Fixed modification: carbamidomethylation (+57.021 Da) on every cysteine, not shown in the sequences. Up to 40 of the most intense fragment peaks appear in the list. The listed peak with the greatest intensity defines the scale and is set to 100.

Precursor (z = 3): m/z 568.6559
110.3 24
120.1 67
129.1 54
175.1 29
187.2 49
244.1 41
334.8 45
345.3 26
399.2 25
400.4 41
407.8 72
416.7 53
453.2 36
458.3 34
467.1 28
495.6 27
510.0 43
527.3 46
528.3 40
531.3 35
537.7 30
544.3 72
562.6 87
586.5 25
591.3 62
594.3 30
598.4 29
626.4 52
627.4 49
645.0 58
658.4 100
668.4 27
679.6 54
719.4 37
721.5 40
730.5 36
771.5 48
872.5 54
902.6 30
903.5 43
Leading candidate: FRATDKLTLNAQAVR
P(correct): 0.99
Not ruled out: none found
Share of listed intensity explained: 34%
Ion assignments: 175.1 y(1)+, 345.3 y(3)+, 544.3 y(5)+, 658.4 y(6)+, 771.5 y(7)+, 872.5 y(8)+, 591.3 b(5)+, 719.4 b(6)+, 416.7 b(7)++, 467.1 b(8)++, 458.3 b(4)-H2O+ or b(8)-H2O++, 120.1 immonium F

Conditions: Species listed for the study: Rhizobium sp. Leaf68 and Sphingomonas sp. Leaf257. Cleavage enzyme: trypsin. Tandem mass spectra were obtained on Orbitrap Fusion by means of HCD fragmentation. The fragment scans are low resolution (about ±0.5 m/z).